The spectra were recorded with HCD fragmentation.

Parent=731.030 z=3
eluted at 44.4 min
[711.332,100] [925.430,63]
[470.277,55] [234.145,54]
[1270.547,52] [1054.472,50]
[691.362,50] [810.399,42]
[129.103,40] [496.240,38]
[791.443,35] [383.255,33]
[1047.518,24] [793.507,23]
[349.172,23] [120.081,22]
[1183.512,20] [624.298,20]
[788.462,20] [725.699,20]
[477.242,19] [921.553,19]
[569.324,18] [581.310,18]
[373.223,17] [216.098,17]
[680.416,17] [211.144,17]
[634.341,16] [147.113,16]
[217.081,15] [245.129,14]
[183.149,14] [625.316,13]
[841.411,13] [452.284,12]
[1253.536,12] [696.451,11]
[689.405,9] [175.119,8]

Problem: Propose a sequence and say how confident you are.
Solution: PPFKPLLQSEEDVSQFDSK (0.90)

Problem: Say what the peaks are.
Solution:
- 711.332: y(6)+
- 925.430: y(8)+
- 470.277: b(4)+
- 234.145: y(2)+
- 1270.547: y(11)+
- 1054.472: y(9)+
- 691.362: b(12)++
- 810.399: y(7)+
- 129.103: y(1)-H2O+
- 496.240: y(4)+
- 1047.518: y(18)++
- 793.507: b(7)+
- 349.172: y(3)+
- 120.081: imm(F)
- 1183.512: y(10)+
- 624.298: y(5)+
- 921.553: b(8)+
- 569.324: b(10)++
- 373.223: PFK internal
- 216.098: QS internal
- 680.416: b(6)+
- 211.144: PL internal
- 147.113: y(1)+
- 217.081: SE internal
- 245.129: PF internal
- 183.149: PL-CO internal
- 452.284: PLLQ internal

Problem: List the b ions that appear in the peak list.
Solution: b4, b6, b7, b8, b10 and b12.

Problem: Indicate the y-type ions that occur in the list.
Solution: y1, y2, y3, y4, y5, y6, y7, y8, y9, y10, y11 and y18.

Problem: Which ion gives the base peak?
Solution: The annotation at m/z 711.332 is y(6)+, which stands for the last 6 residues (SQFDSK), charge 1+.